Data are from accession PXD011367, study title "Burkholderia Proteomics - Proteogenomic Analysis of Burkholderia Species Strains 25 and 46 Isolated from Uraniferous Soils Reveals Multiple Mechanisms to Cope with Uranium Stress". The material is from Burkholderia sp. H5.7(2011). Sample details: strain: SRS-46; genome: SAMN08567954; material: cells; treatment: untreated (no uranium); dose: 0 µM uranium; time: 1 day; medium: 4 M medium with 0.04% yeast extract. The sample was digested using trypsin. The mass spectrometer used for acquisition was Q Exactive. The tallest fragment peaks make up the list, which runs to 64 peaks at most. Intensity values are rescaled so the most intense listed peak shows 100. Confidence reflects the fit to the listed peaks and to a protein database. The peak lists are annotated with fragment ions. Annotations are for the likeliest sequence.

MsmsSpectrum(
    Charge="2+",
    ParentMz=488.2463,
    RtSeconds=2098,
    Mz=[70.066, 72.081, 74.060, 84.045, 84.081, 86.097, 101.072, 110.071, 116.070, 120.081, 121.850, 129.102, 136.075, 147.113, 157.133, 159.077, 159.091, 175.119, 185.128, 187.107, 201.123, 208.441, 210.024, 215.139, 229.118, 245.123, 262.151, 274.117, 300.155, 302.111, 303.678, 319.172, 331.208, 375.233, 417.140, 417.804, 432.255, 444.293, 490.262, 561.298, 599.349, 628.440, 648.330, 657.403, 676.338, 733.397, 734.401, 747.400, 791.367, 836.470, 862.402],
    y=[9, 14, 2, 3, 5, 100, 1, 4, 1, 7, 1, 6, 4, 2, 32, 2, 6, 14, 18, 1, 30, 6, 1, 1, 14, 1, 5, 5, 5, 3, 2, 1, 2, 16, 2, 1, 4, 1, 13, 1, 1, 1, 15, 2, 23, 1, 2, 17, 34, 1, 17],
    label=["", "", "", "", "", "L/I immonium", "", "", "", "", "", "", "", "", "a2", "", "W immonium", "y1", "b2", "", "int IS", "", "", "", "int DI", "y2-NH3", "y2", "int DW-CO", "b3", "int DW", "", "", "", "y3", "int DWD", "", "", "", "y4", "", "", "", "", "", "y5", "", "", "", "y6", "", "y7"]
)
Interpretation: LADWDISR (0.99)
Mods: none
Formula: C43H66N12O14
Explained intensity: 73%
Bond coverage: 7 of 7
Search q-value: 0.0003